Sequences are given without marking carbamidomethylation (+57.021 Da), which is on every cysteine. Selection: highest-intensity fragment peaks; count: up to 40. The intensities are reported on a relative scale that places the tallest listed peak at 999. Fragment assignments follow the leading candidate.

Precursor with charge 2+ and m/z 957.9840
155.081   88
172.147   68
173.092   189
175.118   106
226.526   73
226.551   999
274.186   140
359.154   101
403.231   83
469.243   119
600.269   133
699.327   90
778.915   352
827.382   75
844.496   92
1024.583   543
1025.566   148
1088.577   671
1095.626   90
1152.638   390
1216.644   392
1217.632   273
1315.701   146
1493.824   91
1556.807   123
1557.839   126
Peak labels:
* 175.118 = y1
* 274.186 = y2
* 403.231 = y3
* 844.496 = y8
* 1088.577 = y10
* 1216.644 = y12
* 1315.701 = y13
* 1556.807 = y16
* 778.915 = y16^2+
* 173.092 = b2
* 359.154 = b4
* 600.269 = b7
* 699.327 = b8
* 827.382 = b10
* 1024.583 = y10-64
* 1152.638 = y12-64
* 155.081 = b2-18
* 469.243 = int(PGSVGA)
Peptide: ATADPGSVGAPM[+15.9949]SGVVVEVR - good
Molecular formula: C80H135N23O29S
Calculated mass: 1913.9517 Da
Precursor error: +0.9 ppm
Matched intensity: 67%
Source protein: Pyruvate carboxylase (FOMPIDRAFT_1023509, S8FHS0)
Position in protein: 1126-1145
Measured neutral mass: 1913.953 Da

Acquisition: Species of origin: Fomitopsis pinicola. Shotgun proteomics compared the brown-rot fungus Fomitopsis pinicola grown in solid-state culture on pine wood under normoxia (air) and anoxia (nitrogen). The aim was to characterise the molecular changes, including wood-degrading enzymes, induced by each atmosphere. The proteins underwent trypsin digestion. Acquired on Orbitrap Exploris 480.